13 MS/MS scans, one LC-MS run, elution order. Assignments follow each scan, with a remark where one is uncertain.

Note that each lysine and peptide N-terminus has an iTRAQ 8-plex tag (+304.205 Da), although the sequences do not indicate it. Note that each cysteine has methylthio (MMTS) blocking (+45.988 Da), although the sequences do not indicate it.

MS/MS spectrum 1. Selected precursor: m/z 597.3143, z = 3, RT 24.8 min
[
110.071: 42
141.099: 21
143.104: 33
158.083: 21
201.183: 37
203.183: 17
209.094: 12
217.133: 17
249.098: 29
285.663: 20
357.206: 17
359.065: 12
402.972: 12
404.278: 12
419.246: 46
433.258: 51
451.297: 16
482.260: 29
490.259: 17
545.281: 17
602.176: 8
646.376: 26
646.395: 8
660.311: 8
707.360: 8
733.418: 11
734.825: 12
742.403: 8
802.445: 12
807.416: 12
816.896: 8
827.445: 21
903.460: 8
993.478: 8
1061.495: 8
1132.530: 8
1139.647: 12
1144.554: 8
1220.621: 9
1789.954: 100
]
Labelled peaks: imm H 110.071, y3 419.246, y8^2+ 482.260, y5 646.376, b5 827.445, y9-NH3 1061.495, y10-NH3 1132.530, b8 1144.554, y11 1220.621, precursor 1789.954
Top hit: QHAADTSEARPFR
Est. probability: 90%
Chemical formula: C69[13C]7H120N25[15N]O24 | Matched intensity: 38% | Measured neutral mass: 1788.921 Da | Residues the ladder does not order: Q1-H2, A3-D5, T6-E8, A9-R10, P11-R13

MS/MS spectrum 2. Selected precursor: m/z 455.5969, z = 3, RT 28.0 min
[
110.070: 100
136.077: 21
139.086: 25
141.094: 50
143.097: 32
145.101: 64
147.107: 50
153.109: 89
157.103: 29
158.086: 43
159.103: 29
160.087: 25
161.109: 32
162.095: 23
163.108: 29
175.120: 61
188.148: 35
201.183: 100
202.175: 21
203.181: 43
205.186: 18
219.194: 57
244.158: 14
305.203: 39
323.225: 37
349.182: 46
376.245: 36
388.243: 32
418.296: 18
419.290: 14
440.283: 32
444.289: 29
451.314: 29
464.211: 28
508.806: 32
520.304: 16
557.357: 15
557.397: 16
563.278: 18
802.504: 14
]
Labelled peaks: y1 175.120, y3 349.182, y4 464.211, b6^2+ 508.806, y5 563.278, b4 802.504
Top hit: RLVEVDSSR
Est. probability: 90%
Chemical formula: C50[13C]7H101N18[15N]O19 | Matched intensity: 14% | Measured neutral mass: 1363.769 Da | Residues the ladder does not order: R1-E4

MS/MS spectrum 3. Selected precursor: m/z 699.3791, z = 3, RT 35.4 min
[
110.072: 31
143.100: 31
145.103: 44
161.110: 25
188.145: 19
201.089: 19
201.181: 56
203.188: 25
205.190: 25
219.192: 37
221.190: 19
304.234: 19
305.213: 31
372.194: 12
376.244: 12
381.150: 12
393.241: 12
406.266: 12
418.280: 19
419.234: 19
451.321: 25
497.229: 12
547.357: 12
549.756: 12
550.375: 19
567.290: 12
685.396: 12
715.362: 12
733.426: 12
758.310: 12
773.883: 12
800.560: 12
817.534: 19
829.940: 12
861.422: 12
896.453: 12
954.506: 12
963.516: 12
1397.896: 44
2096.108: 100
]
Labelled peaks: imm H 110.072, whole tag 305.213, b1 376.244, y1 451.321, b7^2+ 567.290, b10^2+ 773.883
Top hit: AELDREDFEHVK
Est. probability: 90%
Chemical formula: C78[13C]14H146N24[15N]2O29 | Matched intensity: 14% | Measured neutral mass: 2095.115 Da | Residues the ladder does not order: E2-D7, F8-H10

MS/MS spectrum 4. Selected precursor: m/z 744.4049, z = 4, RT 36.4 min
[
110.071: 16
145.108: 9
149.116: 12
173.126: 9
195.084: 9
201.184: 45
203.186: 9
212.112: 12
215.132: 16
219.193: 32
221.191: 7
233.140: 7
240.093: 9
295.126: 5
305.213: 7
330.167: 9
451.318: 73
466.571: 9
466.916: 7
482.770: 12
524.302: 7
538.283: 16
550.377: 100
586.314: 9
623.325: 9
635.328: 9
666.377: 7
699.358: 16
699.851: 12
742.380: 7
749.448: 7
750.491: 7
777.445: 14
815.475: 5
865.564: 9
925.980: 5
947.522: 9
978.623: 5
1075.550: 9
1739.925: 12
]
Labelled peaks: imm H 110.071, whole tag 305.213, int(LDT) 330.167, y1 451.318, b11^3+ 466.571, b8^2+ 538.283, y2 550.377, b15^3+ 623.325, b10^2+ 635.328, b11^2+ 699.358, b18^3+ 742.380, y4 750.491, b15-NH3^2+ 925.980, y6 978.623, b8 1075.550, b14 1739.925
Top hit: RGAGM(ox)PGQHGQITQQELDTVVK
Est. probability: 70%
Could also be: RGAGMP(ox)GQHGQITQQELDTVVK [15%]
These differ only in where the modification sits.
Measured neutral mass: 2973.590 Da

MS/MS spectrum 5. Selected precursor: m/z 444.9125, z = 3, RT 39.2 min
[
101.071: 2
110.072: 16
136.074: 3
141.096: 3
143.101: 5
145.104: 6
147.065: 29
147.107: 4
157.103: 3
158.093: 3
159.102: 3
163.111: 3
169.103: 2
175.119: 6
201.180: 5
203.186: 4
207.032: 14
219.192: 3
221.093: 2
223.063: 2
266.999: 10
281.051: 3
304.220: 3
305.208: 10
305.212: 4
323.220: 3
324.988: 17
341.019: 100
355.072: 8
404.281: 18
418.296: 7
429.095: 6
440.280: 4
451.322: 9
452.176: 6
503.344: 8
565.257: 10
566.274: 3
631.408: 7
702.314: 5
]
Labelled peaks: imm Q 101.071, imm H 110.072, y1-NH3 158.093, y1 175.119, whole tag 305.212, b1 404.281, y3 452.176, b2 503.344, y4 565.257, b3 631.408, y5 702.314
Top hit: VVQHLCQR
Est. probability: 99%
Chemical formula: C49[13C]7H97N18[15N]O14S2 | Matched intensity: 24% | Measured neutral mass: 1331.716 Da | Residues the ladder does not order: C6-Q7

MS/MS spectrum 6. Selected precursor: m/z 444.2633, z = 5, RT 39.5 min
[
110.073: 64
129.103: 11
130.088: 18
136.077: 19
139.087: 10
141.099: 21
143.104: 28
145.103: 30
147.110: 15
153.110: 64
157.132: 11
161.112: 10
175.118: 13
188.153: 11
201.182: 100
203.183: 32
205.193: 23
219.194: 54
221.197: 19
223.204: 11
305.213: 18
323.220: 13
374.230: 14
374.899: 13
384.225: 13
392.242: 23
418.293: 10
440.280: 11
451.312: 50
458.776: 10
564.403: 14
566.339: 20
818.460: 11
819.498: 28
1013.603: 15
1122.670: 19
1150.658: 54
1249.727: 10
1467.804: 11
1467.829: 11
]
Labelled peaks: imm H 110.073, whole tag 305.213, b8^3+ 384.225, b1 392.242, y1 451.312, b6^2+ 458.776, y2 566.339, b5 819.498, b7 1013.603, a8 1122.670, b8 1150.658, b9 1249.727, b11 1467.829
Top hit: SLGTRPPHVFAIADK
Est. probability: 99%
Chemical formula: C87[13C]14H165N27[15N]2O26 | Matched intensity: 36% | Measured neutral mass: 2216.280 Da | Residues the ladder does not order: L2-R5, F10-A11, I12-A13

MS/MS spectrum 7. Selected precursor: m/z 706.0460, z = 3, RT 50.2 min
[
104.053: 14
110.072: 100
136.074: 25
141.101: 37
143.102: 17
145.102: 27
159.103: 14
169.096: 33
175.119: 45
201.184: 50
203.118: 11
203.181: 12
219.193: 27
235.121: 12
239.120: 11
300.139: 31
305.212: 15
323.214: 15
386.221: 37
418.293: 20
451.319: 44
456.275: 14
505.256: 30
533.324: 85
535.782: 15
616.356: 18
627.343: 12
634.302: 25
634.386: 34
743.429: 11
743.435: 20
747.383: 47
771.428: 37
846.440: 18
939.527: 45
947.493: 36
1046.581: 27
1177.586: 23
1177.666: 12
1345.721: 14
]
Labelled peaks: imm M 104.053, imm H 110.072, int(PA-CO) 141.101, y3^2+ 159.103, int(PA) 169.096, y1 175.119, int(HP) 235.121, int(PAM) 300.139, whole tag 305.212, b4^2+ 386.221, b1 418.293, y5 505.256, b2 533.324, b7^2+ 535.782, b3-H2O 616.356, y6 634.302, a4 743.435, y7 747.383, b4 771.428, y8 846.440, b6 939.527, y9 947.493, y10 1046.581, y11 1177.586, y13 1345.721
Top hit: LDTHPAMVTVLEMGAAR
Est. probability: 99%
Chemical formula: C84[13C]7H154N25[15N]O27S2 | Matched intensity: 71% | Measured neutral mass: 2115.116 Da | Residues the ladder does not order: T3-H4, P5-A6, M13-G14

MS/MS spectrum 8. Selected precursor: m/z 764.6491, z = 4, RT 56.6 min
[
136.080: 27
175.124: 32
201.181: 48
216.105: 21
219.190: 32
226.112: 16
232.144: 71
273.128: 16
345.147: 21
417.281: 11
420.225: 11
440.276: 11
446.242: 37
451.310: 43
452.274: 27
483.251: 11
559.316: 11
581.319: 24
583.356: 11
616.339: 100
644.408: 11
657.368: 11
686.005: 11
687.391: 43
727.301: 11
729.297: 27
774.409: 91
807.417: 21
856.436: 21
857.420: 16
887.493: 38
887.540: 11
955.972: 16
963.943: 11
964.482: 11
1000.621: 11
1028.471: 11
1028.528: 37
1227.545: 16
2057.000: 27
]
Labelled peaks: y2 232.144, y4 446.242, b1 452.274, y5 559.316, b2 581.319, y6 616.339, y7 687.391, y8 774.409, b13^2+ 856.436, y9 887.493, y20-NH3^2+ 1028.528
Top hit: FEFTPGRDTAEGVSQELISAGLVDGR
Est. probability: 90%
Chemical formula: C126[13C]7H211N36[15N]O45 | Matched intensity: 49% | Measured neutral mass: 3054.567 Da | Residues the ladder does not order: F3-V13, S14-L17, V23-D24, G25-R26

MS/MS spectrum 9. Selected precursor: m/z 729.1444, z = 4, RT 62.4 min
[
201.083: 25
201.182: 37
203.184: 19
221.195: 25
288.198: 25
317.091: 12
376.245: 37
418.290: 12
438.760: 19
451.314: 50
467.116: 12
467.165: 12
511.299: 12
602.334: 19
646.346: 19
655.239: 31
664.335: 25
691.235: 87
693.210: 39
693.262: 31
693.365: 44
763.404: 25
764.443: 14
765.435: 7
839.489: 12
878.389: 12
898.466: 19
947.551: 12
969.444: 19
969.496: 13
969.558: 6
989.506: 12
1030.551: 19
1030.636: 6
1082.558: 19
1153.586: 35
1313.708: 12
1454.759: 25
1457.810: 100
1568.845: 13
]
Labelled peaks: y5 602.334, b3-H2O 646.346, b6 947.551, b22^2+ 1313.708, y13 1454.759
Top hit: EETVLATVQALQTASHLSQQADLR
Est. probability: 90%
Chemical formula: C117[13C]7H209N36[15N]O43 | Matched intensity: 9% | Measured neutral mass: 2912.548 Da | Residues the ladder does not order: E1-A6, T7-L11, Q12-Q19, Q20-D22, L23-R24

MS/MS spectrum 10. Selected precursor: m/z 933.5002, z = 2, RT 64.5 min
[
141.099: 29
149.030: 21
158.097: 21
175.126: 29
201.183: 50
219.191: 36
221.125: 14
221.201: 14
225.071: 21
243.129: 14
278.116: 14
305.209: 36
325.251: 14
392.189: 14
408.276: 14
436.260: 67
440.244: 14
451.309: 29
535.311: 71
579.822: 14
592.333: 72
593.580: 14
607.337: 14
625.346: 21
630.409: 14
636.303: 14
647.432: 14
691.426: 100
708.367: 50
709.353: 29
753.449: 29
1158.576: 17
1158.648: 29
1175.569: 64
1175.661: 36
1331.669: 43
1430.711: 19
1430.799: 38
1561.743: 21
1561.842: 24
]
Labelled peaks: whole tag 305.209, b1 436.260, b2 535.311, b3 592.333, y6 708.367, y11-NH3 1158.576, b9 1158.648, y11 1175.569, y13 1331.669, y14 1430.711
Top hit: MVGVPAALDMMLTGR
Est. probability: 90%
Chemical formula: C73[13C]7H140N21[15N]O22S3 | Matched intensity: 39% | Measured neutral mass: 1864.986 Da | Residues the ladder does not order: P5-D9, M10-R15

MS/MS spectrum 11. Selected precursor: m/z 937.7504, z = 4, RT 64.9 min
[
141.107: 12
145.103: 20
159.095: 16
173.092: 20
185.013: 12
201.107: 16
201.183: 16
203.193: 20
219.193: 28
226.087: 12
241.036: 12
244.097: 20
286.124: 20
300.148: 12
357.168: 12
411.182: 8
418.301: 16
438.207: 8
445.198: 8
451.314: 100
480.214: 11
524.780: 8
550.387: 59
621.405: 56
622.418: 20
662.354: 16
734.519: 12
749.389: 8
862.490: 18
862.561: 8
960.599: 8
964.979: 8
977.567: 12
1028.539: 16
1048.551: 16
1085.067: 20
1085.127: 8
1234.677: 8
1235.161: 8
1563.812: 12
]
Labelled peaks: int(TA) 173.092, b1 418.301, y1 451.314, y2 550.387, b3 662.354, y4 734.519, b4 749.389, b5 862.490, b15^2+ 1028.539, b6 1048.551, b16^2+ 1085.067, b8 1234.677, b11 1563.812
Top hit: LEDSLWVSLTDQHVQLPMAMTAENLAVK
Est. probability: 90%
Chemical formula: C152[13C]14H271N41[15N]2O50S2 | Matched intensity: 45% | Measured neutral mass: 3746.972 Da | Residues the ladder does not order: E2-D3, V7-S8, L9-D11, Q12-Q15, P17-N24, L25-A26

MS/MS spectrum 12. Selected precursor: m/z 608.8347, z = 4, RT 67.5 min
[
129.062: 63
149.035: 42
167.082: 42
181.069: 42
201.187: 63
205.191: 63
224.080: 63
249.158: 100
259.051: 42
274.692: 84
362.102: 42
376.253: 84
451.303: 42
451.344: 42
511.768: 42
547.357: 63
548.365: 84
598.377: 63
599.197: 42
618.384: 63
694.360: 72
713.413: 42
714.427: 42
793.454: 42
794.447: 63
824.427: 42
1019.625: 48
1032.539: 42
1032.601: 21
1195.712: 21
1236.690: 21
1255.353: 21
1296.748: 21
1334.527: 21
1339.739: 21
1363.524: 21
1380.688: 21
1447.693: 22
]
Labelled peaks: y2^2+ 274.692, b1 376.253, y6^2+ 511.768, y2 548.365, b6 793.454, b8 1019.625
Top hit: AGFGGVLLYIDPCDLPK
Est. probability: 90%
Chemical formula: C98[13C]14H178N24[15N]2O29S2 | Matched intensity: 22% | Measured neutral mass: 2431.310 Da | Residues the ladder does not order: G2-V6, Y9-D11, P12-L15, P16-K17

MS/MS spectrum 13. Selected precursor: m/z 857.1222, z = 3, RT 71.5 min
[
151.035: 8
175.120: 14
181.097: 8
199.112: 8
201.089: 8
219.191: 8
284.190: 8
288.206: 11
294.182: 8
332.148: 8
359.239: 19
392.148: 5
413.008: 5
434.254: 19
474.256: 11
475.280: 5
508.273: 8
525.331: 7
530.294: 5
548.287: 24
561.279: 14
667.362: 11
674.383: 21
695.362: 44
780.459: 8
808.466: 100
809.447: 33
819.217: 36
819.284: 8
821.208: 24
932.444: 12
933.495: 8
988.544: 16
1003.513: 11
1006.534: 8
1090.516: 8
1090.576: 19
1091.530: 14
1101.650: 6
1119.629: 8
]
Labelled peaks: y1 175.120, int(AE) 201.089, y2 288.206, y3 359.239, b1 434.254, b2-H2O 530.294, a3 667.362, y6 674.383, b3 695.362, a4 780.459, b4 808.466, b6-H2O 988.544, y9 1003.513, b6 1006.534, y10 1090.516, b7 1119.629
Top hit: ENFIPTIVNFSAEEISDAIR
Est. probability: 99%
Chemical formula: C108[13C]7H181N28[15N]O37 | Matched intensity: 51% | Measured neutral mass: 2568.345 Da | Residues the ladder does not order: N2-F3, P5-T6, V8-F10, A12-E14, I15-D17

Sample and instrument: Source organism: Homo sapiens. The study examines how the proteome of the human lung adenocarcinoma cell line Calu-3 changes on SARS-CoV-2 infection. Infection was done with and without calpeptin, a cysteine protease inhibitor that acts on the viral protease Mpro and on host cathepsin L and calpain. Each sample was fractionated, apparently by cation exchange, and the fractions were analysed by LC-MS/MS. Conditions of this sample: strain: Calu-3; material: cells. The peptides result from digestion with trypsin. Instrument used: TripleTOF 5600.